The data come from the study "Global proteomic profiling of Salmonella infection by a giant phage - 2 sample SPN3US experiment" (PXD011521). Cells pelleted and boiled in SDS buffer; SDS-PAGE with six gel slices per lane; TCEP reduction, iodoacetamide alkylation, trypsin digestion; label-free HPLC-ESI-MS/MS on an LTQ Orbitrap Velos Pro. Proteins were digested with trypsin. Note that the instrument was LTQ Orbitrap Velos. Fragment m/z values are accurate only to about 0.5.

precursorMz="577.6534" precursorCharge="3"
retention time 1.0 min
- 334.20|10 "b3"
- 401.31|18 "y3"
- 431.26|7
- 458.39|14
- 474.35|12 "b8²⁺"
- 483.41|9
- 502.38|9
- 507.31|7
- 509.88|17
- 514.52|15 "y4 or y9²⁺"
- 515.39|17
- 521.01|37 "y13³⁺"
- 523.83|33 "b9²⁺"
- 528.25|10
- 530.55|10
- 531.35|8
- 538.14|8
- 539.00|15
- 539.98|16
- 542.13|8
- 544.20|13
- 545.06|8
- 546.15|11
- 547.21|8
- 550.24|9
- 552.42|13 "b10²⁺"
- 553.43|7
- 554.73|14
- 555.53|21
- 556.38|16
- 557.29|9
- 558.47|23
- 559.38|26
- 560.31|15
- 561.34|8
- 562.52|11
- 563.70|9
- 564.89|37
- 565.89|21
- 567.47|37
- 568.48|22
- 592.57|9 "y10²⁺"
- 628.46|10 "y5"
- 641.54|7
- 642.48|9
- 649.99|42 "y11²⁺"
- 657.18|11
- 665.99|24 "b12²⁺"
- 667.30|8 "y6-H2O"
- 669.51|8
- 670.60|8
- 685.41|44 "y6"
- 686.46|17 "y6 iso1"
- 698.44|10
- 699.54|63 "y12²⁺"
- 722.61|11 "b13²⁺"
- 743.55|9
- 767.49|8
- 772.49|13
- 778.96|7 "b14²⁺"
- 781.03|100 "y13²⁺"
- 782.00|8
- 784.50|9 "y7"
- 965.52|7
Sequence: GLYVDRDQVGNILIR (confidence 0.99)
PTMs: none | Monoisotopic mass: 1729.9475 Da | Residues the ladder does not order: G1-L2, R6-Q8, N11-I12